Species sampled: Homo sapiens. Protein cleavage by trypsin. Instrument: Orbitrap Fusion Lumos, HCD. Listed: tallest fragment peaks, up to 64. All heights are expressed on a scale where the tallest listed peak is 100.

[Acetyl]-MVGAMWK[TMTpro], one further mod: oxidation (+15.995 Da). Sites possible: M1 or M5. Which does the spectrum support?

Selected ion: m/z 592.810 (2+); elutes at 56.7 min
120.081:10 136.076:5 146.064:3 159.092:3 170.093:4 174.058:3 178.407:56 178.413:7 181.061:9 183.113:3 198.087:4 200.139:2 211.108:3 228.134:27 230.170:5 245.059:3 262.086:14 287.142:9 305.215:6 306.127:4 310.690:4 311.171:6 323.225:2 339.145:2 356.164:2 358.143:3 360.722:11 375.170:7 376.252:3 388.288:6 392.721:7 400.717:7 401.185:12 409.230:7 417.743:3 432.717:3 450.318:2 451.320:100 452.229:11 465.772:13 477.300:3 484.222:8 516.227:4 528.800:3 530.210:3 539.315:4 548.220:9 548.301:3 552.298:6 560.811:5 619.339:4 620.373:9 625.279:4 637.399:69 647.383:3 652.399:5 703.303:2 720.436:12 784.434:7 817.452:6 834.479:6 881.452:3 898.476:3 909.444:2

Agreement with b1 at 174.058, b4 at 401.185 and y3 at 784.434 is found for M5 but not for M1. The peptide is [Acetyl]-MVGAM[Oxidation]WK[TMTpro], with the modification on M5.

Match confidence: 95%
Annotation: 451.320 is y1 | 637.399 is y2 | 228.134 is internal VGA | 720.436 is y3-CH4SO | 401.185 is b4 | 548.220 is b5 | 620.373 is y2-NH3 | 484.222 is b5-CH4SO | 784.434 is y3 | 375.170 is internal VGAM[Oxidation] | 305.215 is whole tag | 560.811 is p-CH4SO^2+ | 530.210 is b5-H2O | 159.092 is immonium W | 146.064 is a1 | 174.058 is b1